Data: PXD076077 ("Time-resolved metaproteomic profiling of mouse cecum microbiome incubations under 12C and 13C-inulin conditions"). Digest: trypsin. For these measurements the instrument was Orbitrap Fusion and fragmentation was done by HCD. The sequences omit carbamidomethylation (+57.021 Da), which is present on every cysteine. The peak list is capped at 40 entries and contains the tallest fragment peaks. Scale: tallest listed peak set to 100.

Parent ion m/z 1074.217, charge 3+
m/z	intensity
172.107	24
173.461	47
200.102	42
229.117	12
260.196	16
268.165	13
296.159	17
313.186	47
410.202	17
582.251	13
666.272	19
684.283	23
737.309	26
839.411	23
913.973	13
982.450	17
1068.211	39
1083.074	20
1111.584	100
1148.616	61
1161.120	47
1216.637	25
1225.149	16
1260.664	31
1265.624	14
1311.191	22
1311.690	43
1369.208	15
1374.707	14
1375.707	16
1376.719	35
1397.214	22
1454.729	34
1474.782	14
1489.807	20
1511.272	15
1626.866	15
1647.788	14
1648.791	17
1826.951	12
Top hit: QAIDGDTAQVGPQIAEHLDLPVISYAEELK
Probability: 99%
Alternative assignments: none in contention
PTMs: none; Chemical formula: C142H226N36O49; Monoisotopic mass: 3219.6299 Da; Share of listed intensity explained: 80%; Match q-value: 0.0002; Measured neutral mass: 3219.629 Da; Order not fixed by the main ion series: Q1-A2, G5-D6, P12-I14, A15-E16, D19-L20, P21-I23, S24-E28, L29-K30
Assigned peaks:
172.107	24	a2
173.461	47	unknown
200.102	42	b2
229.117	12	internal ID
260.196	16	y2
268.165	13	unknown
296.159	17	b3-NH3
313.186	47	b3
410.202	17	b4-H2O
582.251	13	b6-H2O
666.272	19	unknown
684.283	23	b7-NH3
737.309	26	unknown
839.411	23	y7
913.973	13	y16++
982.450	17	b10-NH3
1068.211	39	precursor-H2O+++
1083.074	20	y19++
1111.584	100	y20++
1148.616	61	y10
1161.120	47	y21++
1216.637	25	y22-NH3++
1225.149	16	y22++
1260.664	31	y23++
1265.624	14	unknown
1311.191	22	y24++
1311.690	43	y24++ iso1
1369.208	15	unknown
1374.707	14	unknown
1375.707	16	unknown
1376.719	35	y12
1397.214	22	y26++
1454.729	34	y27++
1474.782	14	unknown
1489.807	20	y13
1511.272	15	y28++
1626.866	15	y14
1647.788	14	unknown
1648.791	17	unknown
1826.951	12	y16